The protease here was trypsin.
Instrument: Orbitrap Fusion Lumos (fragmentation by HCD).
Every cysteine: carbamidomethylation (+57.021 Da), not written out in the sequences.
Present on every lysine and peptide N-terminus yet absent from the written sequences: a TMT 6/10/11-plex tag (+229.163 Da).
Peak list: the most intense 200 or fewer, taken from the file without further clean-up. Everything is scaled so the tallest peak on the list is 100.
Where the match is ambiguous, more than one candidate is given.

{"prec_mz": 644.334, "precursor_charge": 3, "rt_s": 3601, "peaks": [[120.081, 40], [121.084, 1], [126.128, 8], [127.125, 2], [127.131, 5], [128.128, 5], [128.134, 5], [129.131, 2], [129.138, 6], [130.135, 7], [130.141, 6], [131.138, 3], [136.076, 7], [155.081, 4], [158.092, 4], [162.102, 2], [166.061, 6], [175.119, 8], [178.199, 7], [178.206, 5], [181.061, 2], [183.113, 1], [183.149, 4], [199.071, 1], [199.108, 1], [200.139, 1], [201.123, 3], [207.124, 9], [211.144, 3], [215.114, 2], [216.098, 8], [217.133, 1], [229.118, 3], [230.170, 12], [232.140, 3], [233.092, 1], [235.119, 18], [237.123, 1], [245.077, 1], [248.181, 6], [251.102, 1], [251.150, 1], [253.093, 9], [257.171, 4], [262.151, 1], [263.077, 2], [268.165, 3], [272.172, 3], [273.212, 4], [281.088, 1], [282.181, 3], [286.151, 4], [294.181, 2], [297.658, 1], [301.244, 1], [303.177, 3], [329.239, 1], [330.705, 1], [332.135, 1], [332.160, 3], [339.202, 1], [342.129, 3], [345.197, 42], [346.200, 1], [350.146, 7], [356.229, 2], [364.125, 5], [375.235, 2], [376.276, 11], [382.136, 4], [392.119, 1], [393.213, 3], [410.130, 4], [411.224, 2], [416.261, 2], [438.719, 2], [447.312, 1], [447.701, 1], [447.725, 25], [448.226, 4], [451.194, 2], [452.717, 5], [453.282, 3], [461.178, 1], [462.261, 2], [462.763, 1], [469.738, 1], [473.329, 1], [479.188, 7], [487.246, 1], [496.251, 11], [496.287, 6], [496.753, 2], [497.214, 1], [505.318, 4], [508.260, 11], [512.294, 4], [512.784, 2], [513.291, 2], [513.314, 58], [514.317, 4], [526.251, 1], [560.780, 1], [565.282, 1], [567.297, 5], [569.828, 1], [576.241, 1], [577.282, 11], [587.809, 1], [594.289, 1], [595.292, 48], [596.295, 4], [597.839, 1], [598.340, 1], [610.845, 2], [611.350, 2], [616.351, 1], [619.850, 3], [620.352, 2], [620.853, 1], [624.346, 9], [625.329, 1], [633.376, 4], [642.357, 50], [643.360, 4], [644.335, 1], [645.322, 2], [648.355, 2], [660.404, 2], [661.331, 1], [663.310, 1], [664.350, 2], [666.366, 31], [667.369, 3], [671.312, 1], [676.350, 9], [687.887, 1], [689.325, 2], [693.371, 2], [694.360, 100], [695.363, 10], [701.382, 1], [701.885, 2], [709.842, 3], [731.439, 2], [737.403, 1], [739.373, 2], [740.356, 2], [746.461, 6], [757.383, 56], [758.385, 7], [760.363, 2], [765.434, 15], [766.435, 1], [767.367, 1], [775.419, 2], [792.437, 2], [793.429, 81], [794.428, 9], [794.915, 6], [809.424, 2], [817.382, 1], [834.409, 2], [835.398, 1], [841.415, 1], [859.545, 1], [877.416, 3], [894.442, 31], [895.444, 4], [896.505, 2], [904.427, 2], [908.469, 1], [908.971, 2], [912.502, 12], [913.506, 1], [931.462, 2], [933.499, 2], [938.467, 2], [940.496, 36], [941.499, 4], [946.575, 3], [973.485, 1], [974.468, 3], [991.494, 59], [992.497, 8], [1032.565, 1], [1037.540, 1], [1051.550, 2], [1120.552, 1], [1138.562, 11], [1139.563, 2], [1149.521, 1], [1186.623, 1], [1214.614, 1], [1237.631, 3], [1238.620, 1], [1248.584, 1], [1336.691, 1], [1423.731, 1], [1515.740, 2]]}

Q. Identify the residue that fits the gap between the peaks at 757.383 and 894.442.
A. Delta = 137.059; match: histidine (H) (residue mass 137.059).

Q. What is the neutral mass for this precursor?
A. Neutral mass: 1929.980 Da; formula: (m/z − 1.00728) × 3.

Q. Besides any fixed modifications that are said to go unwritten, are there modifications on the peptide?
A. Yes, the peptide bears deamidation on N1.

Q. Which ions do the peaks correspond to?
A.
175.12 → y1
232.14 → y2
303.18 → y3
416.26 → y4
513.31 → y5
642.36 → y6
757.38 → y7
894.44 → y8
447.73 → y8++
991.49 → y9
496.25 → y9++
1138.56 → y10
1237.63 → y11
1336.69 → y12
1423.73 → y13
345.20 → b1
508.26 → b2
595.29 → b3
694.36 → b4
793.43 → b5
940.50 → b6
587.81 → b8++
709.84 → b10++
1515.74 → b11
158.09 → y1-NH3
215.11 → y2-NH3
286.15 → y3-NH3
496.29 → y5-NH3
624.35 → y6-H2O
625.33 → y6-NH3
739.37 → y7-H2O
740.36 → y7-NH3
877.42 → y8-NH3
438.72 → y8-H2O++
973.49 → y9-H2O
974.47 → y9-NH3
487.25 → y9-H2O++
1120.55 → y10-H2O
560.78 → y10-H2O++
577.28 → b3-H2O
676.35 → b4-H2O
775.42 → b5-H2O
567.30 → a3
666.37 → a4
765.43 → a5
912.50 → a6
644.34 → prec+++
183.15 → PL-CO internal
207.12 → PH-CO internal
211.14 → PL internal
233.09 → YS-H2O internal
235.12 → PH internal
245.08 → DE internal
251.10 → YS internal
253.09 → HD internal
282.18 → PLA internal
339.20 → PLAG internal
342.13 → DEP internal
350.15 → PHD internal
364.13 → HDE-H2O internal
382.14 → HDE internal
411.22 → EPLA internal
479.19 → PHDE internal
497.21 → FPHD internal
576.24 → PHDEP internal
689.33 → PHDEPL internal
120.08 → F immonium
136.08 → Y immonium
230.17 → cleaved tag
126.13 → reporter
127.13 → reporter
127.13 → reporter
128.13 → reporter
128.13 → reporter
129.13 → reporter
129.14 → reporter
130.14 → reporter
130.14 → reporter
131.14 → reporter
121.08 → F immonium iso1
346.20 → b1 iso1
448.23 → y8++ iso1
496.75 → y9++ iso1
514.32 → y5 iso1
596.30 → b3 iso1
643.36 → y6 iso1
667.37 → a4 iso1
695.36 → b4 iso1
758.39 → y7 iso1
766.44 → a5 iso1
794.43 → b5 iso1
895.44 → y8 iso1
913.51 → a6 iso1
941.50 → b6 iso1
992.50 → y9 iso1
1139.56 → y10 iso1

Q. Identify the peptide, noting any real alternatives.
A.
1. N[Deamidated]YSVVFPHDEPLAGR 99%